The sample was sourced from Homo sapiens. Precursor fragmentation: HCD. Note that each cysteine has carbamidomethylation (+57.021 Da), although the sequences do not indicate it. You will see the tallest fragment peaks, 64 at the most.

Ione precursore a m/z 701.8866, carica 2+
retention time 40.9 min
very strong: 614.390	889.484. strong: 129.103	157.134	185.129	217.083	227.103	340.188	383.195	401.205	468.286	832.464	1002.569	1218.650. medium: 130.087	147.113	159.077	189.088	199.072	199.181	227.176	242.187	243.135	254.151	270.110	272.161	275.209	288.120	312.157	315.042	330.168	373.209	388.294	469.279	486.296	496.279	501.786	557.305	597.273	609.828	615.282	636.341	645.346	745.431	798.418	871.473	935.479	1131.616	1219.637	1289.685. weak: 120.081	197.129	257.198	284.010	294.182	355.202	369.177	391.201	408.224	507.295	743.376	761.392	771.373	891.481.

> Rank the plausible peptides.
IASELGSMPELKK
How sure: 0.99

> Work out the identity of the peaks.
y1-18 = 129.103, y1-17 = 130.087, y1 = 147.113, a2 = 157.134, int AS = 159.077, b2 = 185.129, int SE-28 = 189.088, int SE-18 = 199.072, int SE = 217.083, int PE = 227.103, int LK = 242.187, int EL = 243.135, b3-18 = 254.151, y2-18 = 257.198, int ASE-18 = 270.110, b3 = 272.161, y2 = 275.209, int ASE = 288.120, int SEL-18 = 312.157, int SEL = 330.168, int PEL = 340.188, a4 = 373.209, b4-18 = 383.195, y3 = 388.294, b4 = 401.205, y7-17^2+ = 408.224, int PELK = 468.286, b5-18 = 496.279, y9^2+ = 501.786, y10-18^2+ = 557.305, y11^2+ = 609.828, y5 = 614.390, y12-18^2+ = 636.341, y12^2+ = 645.346, y6 = 745.431, b8-18 = 771.373, y7 = 832.464, y8-18 = 871.473, y8 = 889.484, y9 = 1002.569, y10 = 1131.616, y11 = 1218.650, y12 = 1289.685
Probable co-eluting peptide: LLNQHYQVNFK/2 at m/z 702.38, with b2 = 227.176, y2 = 294.182, b4 = 469.279, y4 = 507.295, y6 = 798.418, y7 = 935.479